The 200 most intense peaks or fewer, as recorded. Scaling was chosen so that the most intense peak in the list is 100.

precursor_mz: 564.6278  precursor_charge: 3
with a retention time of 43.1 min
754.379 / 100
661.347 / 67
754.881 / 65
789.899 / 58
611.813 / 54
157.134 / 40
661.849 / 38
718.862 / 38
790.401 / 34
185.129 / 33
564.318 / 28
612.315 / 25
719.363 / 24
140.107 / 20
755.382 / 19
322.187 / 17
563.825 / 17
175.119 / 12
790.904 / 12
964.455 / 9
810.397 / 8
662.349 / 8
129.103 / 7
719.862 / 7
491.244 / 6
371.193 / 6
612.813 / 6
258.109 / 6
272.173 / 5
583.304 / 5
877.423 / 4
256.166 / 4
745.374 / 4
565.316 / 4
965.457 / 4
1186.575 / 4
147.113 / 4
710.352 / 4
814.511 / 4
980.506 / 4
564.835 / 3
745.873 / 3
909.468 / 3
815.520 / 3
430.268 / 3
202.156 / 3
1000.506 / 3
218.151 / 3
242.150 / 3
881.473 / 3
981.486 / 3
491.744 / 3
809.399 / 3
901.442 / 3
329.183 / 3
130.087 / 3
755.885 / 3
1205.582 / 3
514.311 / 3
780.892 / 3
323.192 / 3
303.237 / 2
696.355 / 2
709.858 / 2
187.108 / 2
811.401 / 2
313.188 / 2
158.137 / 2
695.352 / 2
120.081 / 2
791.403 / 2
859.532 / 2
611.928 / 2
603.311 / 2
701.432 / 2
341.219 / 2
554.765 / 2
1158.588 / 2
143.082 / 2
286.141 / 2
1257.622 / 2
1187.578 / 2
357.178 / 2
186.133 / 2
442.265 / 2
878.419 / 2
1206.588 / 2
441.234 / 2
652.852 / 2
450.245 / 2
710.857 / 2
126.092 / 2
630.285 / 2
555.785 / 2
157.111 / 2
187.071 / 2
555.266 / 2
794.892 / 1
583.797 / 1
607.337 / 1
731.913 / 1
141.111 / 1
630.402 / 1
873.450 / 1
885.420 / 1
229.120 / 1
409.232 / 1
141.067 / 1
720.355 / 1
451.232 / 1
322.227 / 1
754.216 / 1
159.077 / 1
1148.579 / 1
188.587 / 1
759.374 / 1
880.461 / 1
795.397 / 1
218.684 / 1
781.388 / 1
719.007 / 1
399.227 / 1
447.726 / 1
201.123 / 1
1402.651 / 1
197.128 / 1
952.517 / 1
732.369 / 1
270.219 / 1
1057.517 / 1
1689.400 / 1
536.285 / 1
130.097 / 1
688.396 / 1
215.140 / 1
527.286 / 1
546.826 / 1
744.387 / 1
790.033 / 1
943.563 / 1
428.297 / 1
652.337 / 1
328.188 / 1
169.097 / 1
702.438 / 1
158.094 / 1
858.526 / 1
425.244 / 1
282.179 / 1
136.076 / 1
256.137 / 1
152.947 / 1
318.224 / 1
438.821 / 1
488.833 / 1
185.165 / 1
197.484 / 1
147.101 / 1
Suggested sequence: LAADVGK[Propionyl]SGTEREFR (confidence 90%)
Chemical formula: C72H118N22O25; Share of listed intensity explained: 76%; Protein: ADP/ATP translocase 3 (SLC25A6, P12236); Protein's organism: Homo sapiens; Observed mass: 1690.862 Da; Stretches of unproven order: G9-E11
Fragment assignments: 175.119 y1; 322.187 y2; 451.232 y3; 607.337 y4; 447.726 y7++; 981.486 y8; 491.244 y8++; 583.304 y9++; 611.813 y10++; 661.347 y11++; 718.862 y12++; 754.379 y13++; 789.899 y14++; 185.129 b2; 256.166 b3; 371.193 b4; 527.286 b6; 158.094 y1-NH3; 877.423 y7-NH3; 964.455 y8-NH3; 1148.579 y9-NH3; 652.337 y11-H2O++; 709.858 y12-H2O++; 710.352 y12-NH3++; 745.374 y13-H2O++; 780.892 y14-H2O++; 157.134 a2; 141.067 int GT-H2O; 143.082 int AA; 159.077 int GT; 187.071 int AD; 242.150 int GK[Propionyl]; 258.109 int AAD; 286.141 int ADV; 329.183 int GK[Propionyl]S; 341.219 int VGK[Propionyl]; 357.178 int AADV; 120.081 immonium F; 158.137 a2 isotope; 186.133 b2 isotope; 323.192 y2 isotope; 491.744 y8++ isotope; 612.315 y10++ isotope; 612.813 y10++ 2nd isotope; 661.849 y11++ isotope; 662.349 y11++ 2nd isotope; 710.857 y12-NH3++ isotope; 719.363 y12++ isotope; 719.862 y12++ 2nd isotope; 745.873 y13-H2O++ isotope; 754.881 y13++ isotope; 755.382 y13++ 2nd isotope; 755.885 y13++ 3rd isotope; 781.388 y14-H2O++ isotope; 790.401 y14++ isotope; 790.904 y14++ 2nd isotope; 791.403 y14++ 3rd isotope; 878.419 y7-NH3 isotope; 965.457 y8-NH3 isotope

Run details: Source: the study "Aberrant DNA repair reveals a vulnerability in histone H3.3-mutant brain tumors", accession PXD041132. Taxon: Homo sapiens. Sample conditions: strain: U2OS; material: cells (histone gel bands from total extract). Protease: trypsin. Instrument: Q Exactive HF; fragmentation: HCD.